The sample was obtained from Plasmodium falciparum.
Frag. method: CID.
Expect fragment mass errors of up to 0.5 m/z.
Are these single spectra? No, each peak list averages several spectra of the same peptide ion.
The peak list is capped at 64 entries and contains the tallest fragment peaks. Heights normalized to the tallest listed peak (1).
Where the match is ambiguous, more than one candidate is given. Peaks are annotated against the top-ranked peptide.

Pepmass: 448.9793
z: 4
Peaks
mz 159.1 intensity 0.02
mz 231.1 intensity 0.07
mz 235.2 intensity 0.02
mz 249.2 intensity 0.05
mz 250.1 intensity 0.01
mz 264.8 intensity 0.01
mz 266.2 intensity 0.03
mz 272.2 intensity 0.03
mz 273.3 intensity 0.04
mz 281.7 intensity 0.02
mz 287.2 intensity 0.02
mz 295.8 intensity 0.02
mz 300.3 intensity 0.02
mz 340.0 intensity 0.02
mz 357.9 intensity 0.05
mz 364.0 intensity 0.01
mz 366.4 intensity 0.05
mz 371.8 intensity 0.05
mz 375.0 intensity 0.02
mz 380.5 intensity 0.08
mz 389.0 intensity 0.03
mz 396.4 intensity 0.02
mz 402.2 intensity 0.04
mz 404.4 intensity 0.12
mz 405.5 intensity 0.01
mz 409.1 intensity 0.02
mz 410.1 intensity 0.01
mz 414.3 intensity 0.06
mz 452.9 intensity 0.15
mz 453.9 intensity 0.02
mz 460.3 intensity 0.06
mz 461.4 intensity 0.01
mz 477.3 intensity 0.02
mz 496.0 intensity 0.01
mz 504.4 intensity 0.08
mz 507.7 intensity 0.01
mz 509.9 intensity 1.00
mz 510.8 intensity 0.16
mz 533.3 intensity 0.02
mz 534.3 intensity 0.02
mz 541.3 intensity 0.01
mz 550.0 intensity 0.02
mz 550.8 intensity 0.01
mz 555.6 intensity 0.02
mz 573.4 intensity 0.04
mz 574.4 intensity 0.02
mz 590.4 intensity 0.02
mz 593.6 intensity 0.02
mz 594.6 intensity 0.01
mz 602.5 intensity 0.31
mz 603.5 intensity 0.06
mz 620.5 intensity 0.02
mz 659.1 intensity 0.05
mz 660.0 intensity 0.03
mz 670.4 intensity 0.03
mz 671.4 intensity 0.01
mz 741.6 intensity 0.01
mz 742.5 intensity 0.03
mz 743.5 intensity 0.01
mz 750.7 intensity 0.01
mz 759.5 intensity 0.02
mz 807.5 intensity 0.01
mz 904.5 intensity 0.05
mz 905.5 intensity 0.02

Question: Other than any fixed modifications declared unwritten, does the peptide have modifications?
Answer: Yes - carbamidomethylation on C11.

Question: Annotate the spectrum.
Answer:
- 159.1: imm W
- 249.2: b2-NH3+
- 266.2: b2+
- 389.0: b6++
- 404.4: y6++
- 452.9: y7++
- 460.3: b4-NH3+
- 461.4: b4-NH3+ M+1
- 477.3: b4+
- 573.4: b5-NH3+
- 574.4: b5-NH3+ M+1
- 602.5: y9++
- 659.1: y10++
- 670.4: y5+
- 671.4: y5+ M+1
- 759.5: b6-NH3+
- 904.5: y7+
- 905.5: y7+ M+1

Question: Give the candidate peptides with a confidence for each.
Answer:
1. KHPNLWIPHEC(+57.02)SFK [99%]